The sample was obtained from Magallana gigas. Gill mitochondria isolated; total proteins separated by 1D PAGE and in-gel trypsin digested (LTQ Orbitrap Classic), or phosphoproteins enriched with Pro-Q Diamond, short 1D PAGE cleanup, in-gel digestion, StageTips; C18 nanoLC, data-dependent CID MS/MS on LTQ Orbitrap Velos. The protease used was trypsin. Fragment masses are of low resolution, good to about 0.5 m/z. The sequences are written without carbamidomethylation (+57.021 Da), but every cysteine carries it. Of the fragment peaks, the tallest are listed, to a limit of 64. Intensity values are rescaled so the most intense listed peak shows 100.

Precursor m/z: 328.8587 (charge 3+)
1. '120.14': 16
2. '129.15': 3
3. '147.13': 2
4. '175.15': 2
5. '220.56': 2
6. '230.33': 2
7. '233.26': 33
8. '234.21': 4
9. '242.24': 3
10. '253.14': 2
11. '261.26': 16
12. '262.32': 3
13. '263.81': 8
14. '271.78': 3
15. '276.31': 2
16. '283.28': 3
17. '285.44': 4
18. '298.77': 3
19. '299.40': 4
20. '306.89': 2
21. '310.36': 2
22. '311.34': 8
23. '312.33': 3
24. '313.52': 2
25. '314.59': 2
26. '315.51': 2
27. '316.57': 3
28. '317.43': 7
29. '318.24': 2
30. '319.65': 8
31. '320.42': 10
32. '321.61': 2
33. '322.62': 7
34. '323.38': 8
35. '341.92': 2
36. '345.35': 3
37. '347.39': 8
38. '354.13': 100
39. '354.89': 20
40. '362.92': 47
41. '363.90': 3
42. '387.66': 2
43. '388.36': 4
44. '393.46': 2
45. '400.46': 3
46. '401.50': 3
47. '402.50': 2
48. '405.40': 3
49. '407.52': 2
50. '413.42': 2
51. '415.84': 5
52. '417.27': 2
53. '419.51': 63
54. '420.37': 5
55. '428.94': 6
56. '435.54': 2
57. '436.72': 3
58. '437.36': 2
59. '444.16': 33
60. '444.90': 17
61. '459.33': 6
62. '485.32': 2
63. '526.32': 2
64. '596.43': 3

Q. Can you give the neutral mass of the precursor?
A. 983.554 Da, i.e. (m/z − 1.00728) × 3.

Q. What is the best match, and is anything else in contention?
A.
- FLQHAIQK 95%

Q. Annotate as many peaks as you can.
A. 120.14 = imm F, 147.13 = y1, 233.26 = a2, 261.26 = b2, 362.92 = y6++, 388.36 = y3, 419.51 = y7++, 459.33 = y4, 596.43 = y5

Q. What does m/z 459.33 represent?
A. The peak at m/z 459.33 is the ion y4, which here means the last 4 residues (AIQK), charge 1+.

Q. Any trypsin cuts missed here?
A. Missed sites: 0.